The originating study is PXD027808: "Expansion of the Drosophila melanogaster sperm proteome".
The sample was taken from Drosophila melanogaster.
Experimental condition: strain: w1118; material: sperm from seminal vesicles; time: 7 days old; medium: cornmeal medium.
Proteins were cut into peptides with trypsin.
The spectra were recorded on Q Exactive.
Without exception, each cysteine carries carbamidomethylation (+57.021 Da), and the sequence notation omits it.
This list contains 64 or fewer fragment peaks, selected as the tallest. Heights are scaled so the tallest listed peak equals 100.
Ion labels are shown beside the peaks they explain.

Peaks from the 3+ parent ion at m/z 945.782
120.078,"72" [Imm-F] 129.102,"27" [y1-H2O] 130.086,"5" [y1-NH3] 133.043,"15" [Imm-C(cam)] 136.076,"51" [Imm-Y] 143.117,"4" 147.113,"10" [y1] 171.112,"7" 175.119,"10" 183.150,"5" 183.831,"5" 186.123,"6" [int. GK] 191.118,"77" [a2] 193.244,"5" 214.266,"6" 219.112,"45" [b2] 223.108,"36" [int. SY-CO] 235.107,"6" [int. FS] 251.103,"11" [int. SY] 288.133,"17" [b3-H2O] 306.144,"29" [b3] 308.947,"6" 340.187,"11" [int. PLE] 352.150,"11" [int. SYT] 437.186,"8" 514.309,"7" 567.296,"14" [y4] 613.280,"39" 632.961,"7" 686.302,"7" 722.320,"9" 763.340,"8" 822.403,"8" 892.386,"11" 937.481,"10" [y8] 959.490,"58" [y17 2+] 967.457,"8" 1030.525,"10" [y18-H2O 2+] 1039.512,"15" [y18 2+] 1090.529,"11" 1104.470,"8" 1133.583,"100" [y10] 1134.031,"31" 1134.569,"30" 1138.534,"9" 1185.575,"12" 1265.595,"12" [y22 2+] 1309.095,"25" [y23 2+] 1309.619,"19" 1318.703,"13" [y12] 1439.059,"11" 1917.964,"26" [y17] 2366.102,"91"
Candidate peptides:
1) AFSYTSTCPLEMEGKPVGALEFLCK (0.90)
Calculated monoisotopic mass: 2834.3329 Da | Share of listed intensity explained: 65% | Bonds covered: 9 of 24 | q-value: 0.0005 | Residues the ladder does not order: A1-F2, Y4-T7, P9-E13, G14-K15, P16-V17, G18-E21, F22-C24